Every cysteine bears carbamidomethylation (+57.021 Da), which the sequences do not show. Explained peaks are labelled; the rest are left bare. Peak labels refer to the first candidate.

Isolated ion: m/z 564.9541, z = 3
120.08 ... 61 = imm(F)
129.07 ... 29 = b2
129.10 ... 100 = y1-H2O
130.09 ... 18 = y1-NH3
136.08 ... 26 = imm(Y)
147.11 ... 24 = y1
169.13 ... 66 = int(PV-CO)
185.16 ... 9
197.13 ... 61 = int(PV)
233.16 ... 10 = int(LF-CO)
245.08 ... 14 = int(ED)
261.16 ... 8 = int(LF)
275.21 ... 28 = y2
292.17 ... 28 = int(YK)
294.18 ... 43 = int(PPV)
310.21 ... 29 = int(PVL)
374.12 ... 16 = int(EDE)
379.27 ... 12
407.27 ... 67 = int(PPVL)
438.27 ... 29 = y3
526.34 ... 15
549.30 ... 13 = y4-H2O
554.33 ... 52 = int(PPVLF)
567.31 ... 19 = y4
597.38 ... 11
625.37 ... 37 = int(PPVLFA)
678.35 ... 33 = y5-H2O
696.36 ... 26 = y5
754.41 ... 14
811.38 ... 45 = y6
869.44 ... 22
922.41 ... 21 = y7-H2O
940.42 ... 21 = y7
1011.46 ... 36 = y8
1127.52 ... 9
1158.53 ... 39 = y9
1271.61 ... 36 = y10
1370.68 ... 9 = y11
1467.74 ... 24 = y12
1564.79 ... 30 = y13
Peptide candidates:
* GAPPVLFAEDEEYKK | 0.99
PTMs: none
Theoretical neutral mass: 1691.8407 Da
Precursor mass error: -0.1 ppm
Explained intensity: 92%
Cleavages seen: 13 of 14
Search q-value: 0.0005
Source protein: acetyl-CoA C-acetyltransferase (LOC118276445, A0A2H1V442)
Species: Spodoptera frugiperda
Precursor neutral mass: 1691.840 Da

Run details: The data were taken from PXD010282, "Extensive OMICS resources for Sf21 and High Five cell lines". Species in the dataset: Spodoptera frugiperda and Trichoplusia ni. Sample conditions: strain: Sf21; material: cells; extract: tryptic peptides, high pH reversed-phase prefractionated; method: MaxQuant Andromeda peak list, HCD FTMS. Cleavage enzyme: trypsin. Where isotope peaks gave a fragment's charge, it was converted to its singly charged m/z.